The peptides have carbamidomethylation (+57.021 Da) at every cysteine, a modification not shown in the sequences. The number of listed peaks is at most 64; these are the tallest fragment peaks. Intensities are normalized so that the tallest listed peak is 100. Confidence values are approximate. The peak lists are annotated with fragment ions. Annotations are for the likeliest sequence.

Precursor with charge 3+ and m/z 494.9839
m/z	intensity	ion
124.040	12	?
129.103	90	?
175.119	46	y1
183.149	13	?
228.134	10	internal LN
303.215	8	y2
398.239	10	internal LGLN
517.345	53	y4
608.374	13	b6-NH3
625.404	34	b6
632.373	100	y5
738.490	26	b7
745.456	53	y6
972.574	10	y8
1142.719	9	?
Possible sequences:
1. KVLGLNLLDTIKR | 0.99
PTMs: none
Formula: C67H123N19O18
Measured neutral mass: 1481.930 Da

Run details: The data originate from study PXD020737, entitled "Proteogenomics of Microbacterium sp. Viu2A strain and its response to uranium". Organism: Microbacterium sp. Recorded for this sample: strain: Viu2A. Proteins were proteolysed with trypsin. MS instrument: Q Exactive HF.